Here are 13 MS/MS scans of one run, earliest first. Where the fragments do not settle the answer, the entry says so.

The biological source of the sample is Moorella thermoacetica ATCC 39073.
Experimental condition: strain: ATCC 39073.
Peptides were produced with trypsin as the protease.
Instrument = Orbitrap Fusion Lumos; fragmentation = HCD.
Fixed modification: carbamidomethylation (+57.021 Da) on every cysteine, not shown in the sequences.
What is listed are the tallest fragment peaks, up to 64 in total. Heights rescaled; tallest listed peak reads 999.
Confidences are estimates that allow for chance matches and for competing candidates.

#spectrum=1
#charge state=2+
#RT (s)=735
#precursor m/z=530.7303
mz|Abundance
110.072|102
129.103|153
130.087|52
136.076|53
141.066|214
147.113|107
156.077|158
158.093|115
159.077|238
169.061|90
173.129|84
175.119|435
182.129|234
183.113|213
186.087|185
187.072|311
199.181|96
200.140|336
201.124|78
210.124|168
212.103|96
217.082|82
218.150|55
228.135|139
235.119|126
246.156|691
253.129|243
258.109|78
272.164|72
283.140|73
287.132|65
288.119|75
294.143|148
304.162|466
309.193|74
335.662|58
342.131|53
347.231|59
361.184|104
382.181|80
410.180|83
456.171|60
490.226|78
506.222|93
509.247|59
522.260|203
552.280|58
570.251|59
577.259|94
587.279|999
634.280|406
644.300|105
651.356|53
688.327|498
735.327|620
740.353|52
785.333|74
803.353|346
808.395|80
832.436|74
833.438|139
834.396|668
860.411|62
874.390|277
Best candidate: AN[Deamidated]ADTPEDAR
Assignment confidence: high
Measured neutral mass: 1059.446 Da
Ion assignments:
mz,ion
175.119,y1
246.156,y2
361.184,y3
490.226,y4
587.279,y5
294.143,y5++
688.327,y6
803.353,y7
874.390,y8
187.072,b2
258.109,b3
158.093,y1-NH3
570.251,y5-NH3
335.662,y6-H2O++
169.061,b2-H2O
456.171,b5-H2O
159.077,a2
217.082,internal DT
288.119,internal ADT
342.131,internal PED

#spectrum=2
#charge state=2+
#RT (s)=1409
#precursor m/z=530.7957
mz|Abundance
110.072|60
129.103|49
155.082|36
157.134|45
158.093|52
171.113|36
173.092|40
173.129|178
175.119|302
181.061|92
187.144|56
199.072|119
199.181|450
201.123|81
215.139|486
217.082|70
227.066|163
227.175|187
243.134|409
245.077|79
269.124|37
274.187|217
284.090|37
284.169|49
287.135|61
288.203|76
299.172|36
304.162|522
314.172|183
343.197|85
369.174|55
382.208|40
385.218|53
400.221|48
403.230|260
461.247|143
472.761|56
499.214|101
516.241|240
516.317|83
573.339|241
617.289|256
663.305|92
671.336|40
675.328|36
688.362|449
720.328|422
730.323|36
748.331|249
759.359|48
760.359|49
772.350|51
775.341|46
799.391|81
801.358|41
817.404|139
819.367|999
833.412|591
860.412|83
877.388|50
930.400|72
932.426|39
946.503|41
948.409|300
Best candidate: IIIGSDSQAR as its M+1 isotope
Assignment confidence: high
Measured neutral mass: 1059.577 Da (M+1 peak)
Ion assignments:
mz,ion
175.119,y1
461.247,y4
663.305,y6
720.328,y7
833.412,y8
946.503,y9
227.175,b2
158.093,y1-NH3
199.181,a2
269.124,internal SQA-H2O
287.135,internal SQA

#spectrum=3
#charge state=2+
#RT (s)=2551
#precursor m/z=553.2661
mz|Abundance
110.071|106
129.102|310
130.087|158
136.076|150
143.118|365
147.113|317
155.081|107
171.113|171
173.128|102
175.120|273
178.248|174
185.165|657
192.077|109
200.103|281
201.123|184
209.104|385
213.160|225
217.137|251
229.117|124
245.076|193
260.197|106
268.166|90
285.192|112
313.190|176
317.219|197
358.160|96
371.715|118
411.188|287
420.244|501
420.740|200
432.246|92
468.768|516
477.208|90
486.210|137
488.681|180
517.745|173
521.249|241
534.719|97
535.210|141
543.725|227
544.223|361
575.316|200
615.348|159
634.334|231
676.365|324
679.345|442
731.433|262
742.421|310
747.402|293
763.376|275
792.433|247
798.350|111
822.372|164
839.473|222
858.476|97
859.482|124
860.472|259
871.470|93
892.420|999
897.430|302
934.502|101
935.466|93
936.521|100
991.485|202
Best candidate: AHVEYETEK
Assignment confidence: low
Measured neutral mass: 1104.518 Da
Ion assignments:
mz,ion
147.113,y1
798.350,y6
897.430,y7
517.745,y8++
209.104,b2
129.102,y1-H2O
130.087,y1-NH3
110.071,immonium H
136.076,immonium Y

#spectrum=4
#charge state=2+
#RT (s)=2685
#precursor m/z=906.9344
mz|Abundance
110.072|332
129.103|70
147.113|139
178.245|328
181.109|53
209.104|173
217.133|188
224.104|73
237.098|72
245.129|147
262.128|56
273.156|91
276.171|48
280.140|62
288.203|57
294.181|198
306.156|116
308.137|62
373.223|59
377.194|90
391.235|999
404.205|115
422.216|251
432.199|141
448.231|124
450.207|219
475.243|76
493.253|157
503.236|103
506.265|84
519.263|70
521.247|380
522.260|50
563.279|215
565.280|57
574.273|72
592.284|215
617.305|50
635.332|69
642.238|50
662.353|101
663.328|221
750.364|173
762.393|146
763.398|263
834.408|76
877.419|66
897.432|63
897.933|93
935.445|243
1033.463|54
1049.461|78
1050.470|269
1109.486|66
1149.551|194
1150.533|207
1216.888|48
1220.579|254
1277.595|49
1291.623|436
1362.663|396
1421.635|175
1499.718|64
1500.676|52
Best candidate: GSPAHAAAVN[Deamidated]GDTVGDPFK as its M+1 isotope
Assignment confidence: fairly high
Source protein: Putative K(+)-stimulated pyrophosphate-energized sodium pump 1 (hppA1, Q2RIS7)
Species: Moorella thermoacetica
Measured neutral mass: 1811.854 Da (M+1 peak)
Ion assignments:
mz,ion
147.113,y1
294.181,y2
391.235,y3
506.265,y4
563.279,y5
662.353,y6
763.398,y7
935.445,y9
1050.470,y10
1149.551,y11
1220.579,y12
1291.623,y13
1362.663,y14
1499.718,y15
750.364,y15++
834.408,y17++
450.207,b5
521.247,b6
592.284,b7
663.328,b8
762.393,b9
877.419,b10
1049.461,b12
1150.533,b13
1421.635,b16
129.103,y1-H2O
276.171,y2-H2O
373.223,y3-H2O
1033.463,y10-NH3
224.104,b3-H2O
432.199,b5-H2O
503.236,b6-H2O
574.273,b7-H2O
1500.676,b17-H2O
422.216,a5
493.253,a6
635.332,a8
897.432,parent-H2O++
897.933,parent-NH3++
181.109,internal AH-CO
209.104,internal AH
217.133,internal PF-CO
245.129,internal PF
280.140,internal AHA
306.156,internal PAH
377.194,internal PAHA
448.231,internal PAHAA
110.072,immonium H

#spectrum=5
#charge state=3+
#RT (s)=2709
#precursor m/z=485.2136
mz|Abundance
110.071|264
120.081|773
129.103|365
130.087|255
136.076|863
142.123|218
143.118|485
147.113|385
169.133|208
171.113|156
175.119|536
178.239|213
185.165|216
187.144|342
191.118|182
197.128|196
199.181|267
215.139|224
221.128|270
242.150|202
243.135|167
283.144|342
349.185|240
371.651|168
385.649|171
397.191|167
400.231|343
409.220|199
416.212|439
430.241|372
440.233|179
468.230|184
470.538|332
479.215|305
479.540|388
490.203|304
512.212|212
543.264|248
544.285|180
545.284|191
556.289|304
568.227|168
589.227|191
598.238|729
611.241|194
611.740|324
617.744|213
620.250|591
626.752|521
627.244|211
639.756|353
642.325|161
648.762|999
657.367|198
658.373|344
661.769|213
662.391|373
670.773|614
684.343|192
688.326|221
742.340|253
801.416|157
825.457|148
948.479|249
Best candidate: LTSEATEQFYAR and a calcium ion in place of two protons (+37.947 Da), position not fixed by the fragments
Assignment confidence: fairly high
Source protein: Citrate lyase (Moth_0400, Q2RLF5)
Species: Moorella thermoacetica
Measured neutral mass: 1452.619 Da
Ion assignments:
mz,ion
175.119,y1
409.220,y3
556.289,y4
684.343,y5
512.212,y8++
620.250,y10++
670.773,y11++
215.139,b2
568.227,y9-NH3++
611.241,y10-H2O++
611.740,y10-NH3++
661.769,y11-H2O++
197.128,b2-H2O
187.144,a2
479.215,parent-H2O+++
479.540,parent-NH3+++
120.081,immonium F
136.076,immonium Y

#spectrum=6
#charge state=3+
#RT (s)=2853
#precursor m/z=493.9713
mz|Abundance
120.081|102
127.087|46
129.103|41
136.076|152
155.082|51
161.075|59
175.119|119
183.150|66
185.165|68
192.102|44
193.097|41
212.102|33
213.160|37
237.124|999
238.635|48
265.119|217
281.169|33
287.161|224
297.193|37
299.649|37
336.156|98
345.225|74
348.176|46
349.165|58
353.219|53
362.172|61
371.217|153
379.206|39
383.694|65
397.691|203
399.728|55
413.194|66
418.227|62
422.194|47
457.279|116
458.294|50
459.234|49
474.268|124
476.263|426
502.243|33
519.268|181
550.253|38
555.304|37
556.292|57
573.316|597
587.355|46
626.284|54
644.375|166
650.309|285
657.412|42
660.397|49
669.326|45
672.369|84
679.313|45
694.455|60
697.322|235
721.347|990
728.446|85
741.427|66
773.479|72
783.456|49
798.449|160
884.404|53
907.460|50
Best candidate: LEKPLLISGAPGVGK as its M+1 isotope
Assignment confidence: low
Measured neutral mass: 1478.892 Da (M+1 peak)
Ion assignments:
mz,ion
457.279,y5
672.369,y8
694.455,b6
129.103,y1-H2O
353.219,b3-H2O

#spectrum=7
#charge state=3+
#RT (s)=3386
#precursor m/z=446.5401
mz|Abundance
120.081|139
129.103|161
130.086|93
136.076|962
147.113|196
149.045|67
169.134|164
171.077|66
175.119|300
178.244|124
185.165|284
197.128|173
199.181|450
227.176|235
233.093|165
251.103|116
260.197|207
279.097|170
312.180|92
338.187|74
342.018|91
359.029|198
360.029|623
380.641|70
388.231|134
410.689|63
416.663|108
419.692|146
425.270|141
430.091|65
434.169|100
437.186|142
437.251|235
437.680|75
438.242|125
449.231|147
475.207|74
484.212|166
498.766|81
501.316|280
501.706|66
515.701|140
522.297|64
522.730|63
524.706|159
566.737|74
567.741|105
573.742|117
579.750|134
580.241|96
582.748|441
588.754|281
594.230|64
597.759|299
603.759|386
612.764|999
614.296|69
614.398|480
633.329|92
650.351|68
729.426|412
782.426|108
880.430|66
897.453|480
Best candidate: LGAEESYIVYR plus a calcium ion in place of two protons (+37.947 Da), site not determined
Assignment confidence: fairly high
Measured neutral mass: 1336.598 Da
Ion assignments:
mz,ion
175.119,y1
437.251,y3
484.212,y7++
612.764,y10++
782.426,y6-H2O
475.207,y7-H2O++
603.759,y10-H2O++
136.076,immonium Y

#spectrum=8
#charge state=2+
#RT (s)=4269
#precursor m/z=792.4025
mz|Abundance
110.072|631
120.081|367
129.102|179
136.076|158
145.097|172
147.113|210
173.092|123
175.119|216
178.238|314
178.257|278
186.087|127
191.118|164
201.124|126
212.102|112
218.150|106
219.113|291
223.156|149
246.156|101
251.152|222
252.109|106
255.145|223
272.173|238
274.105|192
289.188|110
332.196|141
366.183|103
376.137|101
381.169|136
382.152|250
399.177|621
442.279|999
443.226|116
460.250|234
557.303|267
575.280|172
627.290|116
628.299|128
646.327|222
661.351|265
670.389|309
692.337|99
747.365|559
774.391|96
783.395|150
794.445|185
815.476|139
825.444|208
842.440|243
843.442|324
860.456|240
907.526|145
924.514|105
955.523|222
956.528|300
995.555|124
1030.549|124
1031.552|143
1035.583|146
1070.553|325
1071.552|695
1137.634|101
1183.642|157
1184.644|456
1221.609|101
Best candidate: FNHLDLGDIDGIPR as its M+2 isotope
Assignment confidence: fairly high
Measured neutral mass: 1582.790 Da (M+2 peak)
Ion assignments:
mz,ion
175.119,y1
272.173,y2
442.279,y4
557.303,y5
670.389,y6
842.440,y8
955.523,y9
1070.553,y10
1183.642,y11
399.177,b3
627.290,b5
255.145,y2-NH3
381.169,b3-H2O
382.152,b3-NH3
110.072,immonium H
120.081,immonium F
843.442,y8 iso1
956.528,y9 iso1
1071.552,y10 iso1
1184.644,y11 iso1

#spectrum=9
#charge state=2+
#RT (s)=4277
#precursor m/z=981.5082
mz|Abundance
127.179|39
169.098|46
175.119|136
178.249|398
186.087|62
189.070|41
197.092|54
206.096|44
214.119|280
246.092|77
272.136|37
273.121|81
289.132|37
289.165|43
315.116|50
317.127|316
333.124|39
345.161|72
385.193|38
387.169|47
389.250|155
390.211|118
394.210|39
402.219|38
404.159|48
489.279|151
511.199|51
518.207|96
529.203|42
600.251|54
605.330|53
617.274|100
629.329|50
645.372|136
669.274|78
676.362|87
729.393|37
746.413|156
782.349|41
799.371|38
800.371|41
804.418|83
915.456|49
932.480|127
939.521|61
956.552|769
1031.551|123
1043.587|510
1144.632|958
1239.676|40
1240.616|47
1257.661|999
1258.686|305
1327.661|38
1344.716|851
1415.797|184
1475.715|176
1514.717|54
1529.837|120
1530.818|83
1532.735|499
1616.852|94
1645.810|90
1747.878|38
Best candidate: VNMSNASITSPITGVVTNR as its M+1 isotope
Assignment confidence: high
Measured neutral mass: 1961.002 Da (M+1 peak)
Ion assignments:
mz,ion
175.119,y1
289.165,y2
390.211,y3
489.279,y4
645.372,y6
746.413,y7
956.552,y9
1043.587,y10
1144.632,y11
1415.797,y14
1529.837,y15
1616.852,y16
1747.878,y17
214.119,b2
345.161,b3
617.274,b6
272.136,y2-NH3
729.393,y7-NH3
939.521,y9-NH3
197.092,b2-NH3
529.203,b5-NH3
600.251,b6-NH3
799.371,b8-H2O
800.371,b8-NH3
186.087,internal NA
246.092,internal NM
273.121,internal SNA
333.124,internal NMS
404.159,internal MSNA

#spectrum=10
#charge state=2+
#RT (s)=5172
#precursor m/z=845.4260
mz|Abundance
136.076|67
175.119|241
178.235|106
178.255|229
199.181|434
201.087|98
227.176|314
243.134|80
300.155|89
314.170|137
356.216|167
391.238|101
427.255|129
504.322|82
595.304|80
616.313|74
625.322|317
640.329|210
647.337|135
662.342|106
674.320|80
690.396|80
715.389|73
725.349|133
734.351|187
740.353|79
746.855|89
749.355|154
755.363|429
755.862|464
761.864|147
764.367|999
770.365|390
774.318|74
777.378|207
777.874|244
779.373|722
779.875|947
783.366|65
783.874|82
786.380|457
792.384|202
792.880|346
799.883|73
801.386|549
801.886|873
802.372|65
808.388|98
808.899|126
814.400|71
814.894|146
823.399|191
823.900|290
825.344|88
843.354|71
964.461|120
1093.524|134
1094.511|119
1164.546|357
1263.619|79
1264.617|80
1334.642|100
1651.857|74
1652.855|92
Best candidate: LLEAVAESDEELMIK
Assignment confidence: fairly high
Measured neutral mass: 1688.837 Da
Ion assignments:
mz,ion
391.238,y3
504.322,y4
964.461,y8
1093.524,y9
1164.546,y10
1263.619,y11
1334.642,y12
227.176,b2
356.216,b3
427.255,b4
199.181,a2
300.155,internal EAV
314.170,internal LEA
1264.617,y11 iso1

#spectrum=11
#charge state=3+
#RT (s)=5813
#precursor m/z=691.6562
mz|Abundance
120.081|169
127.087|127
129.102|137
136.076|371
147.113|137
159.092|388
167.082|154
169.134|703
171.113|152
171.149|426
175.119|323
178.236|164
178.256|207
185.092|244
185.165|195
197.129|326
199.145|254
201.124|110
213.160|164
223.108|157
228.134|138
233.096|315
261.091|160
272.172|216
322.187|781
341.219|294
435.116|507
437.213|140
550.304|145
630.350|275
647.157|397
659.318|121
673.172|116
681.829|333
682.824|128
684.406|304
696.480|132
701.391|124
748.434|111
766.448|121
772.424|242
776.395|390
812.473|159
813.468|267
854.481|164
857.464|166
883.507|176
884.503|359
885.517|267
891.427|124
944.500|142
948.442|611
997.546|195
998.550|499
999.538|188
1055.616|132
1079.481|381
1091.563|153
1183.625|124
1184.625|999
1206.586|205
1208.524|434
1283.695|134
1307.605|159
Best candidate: EMLNSYQDFSGHLLDFR as its M+1 isotope
Assignment confidence: fairly high
Measured neutral mass: 2071.947 Da (M+1 peak)
Ion assignments:
mz,ion
175.119,y1
322.187,y2
437.213,y3
550.304,y4
857.464,y7
944.500,y8
1091.563,y9
1206.586,y10
261.091,b2
659.318,y11-NH3++
233.096,a2
120.081,immonium F
136.076,immonium Y

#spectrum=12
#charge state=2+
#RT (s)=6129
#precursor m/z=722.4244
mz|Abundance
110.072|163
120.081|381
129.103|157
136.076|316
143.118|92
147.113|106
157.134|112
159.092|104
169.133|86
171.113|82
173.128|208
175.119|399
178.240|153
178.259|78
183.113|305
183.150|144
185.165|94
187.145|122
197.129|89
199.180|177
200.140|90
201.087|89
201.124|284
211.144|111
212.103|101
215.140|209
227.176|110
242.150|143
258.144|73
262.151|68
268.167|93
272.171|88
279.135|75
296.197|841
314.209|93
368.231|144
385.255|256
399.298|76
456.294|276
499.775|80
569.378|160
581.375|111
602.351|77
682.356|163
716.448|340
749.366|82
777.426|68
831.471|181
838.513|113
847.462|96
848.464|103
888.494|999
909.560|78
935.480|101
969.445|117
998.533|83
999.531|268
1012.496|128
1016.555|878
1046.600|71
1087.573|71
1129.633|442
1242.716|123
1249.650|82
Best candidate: VTLLQGDFLAPLR as its M+1 isotope
Assignment confidence: high
Measured neutral mass: 1442.834 Da (M+1 peak)
Ion assignments:
mz,ion
175.119,y1
385.255,y3
456.294,y4
569.378,y5
716.448,y6
831.471,y7
888.494,y8
1016.555,y9
1129.633,y10
1242.716,y11
201.124,b2
314.209,b3
368.231,y3-NH3
998.533,y9-H2O
999.531,y9-NH3
499.775,y9-H2O++
183.113,b2-H2O
296.197,b3-H2O
173.128,a2
183.150,internal PL-CO
187.145,internal TL-CO
197.129,internal TL-H2O
199.180,internal LL-CO
211.144,internal PL
215.140,internal TL
227.176,internal LL
242.150,internal LQ
120.081,immonium F

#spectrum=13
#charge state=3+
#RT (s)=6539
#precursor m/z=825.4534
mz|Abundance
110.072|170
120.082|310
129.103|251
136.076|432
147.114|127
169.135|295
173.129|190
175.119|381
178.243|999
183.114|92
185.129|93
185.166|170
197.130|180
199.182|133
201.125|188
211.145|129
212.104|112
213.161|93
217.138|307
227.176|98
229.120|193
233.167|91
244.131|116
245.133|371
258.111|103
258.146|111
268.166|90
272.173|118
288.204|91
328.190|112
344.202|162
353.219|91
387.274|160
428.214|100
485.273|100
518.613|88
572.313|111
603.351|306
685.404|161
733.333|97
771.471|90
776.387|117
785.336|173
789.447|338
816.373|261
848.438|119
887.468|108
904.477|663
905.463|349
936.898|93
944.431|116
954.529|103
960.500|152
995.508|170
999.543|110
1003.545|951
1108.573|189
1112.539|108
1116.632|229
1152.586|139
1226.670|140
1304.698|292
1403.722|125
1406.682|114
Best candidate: IMVVELGQVTVGMIVDSVSEVLR as its M+1 isotope
Assignment confidence: high
Measured neutral mass: 2473.338 Da (M+1 peak)
Ion assignments:
mz,ion
175.119,y1
288.204,y2
387.274,y3
603.351,y5
789.447,y7
904.477,y8
1003.545,y9
1116.632,y10
1304.698,y12
245.133,b2
344.202,b3
572.313,b5
685.404,b6
1226.670,b12
217.138,a2
258.146,internal TVG
328.190,internal VVE
428.214,internal ELGQ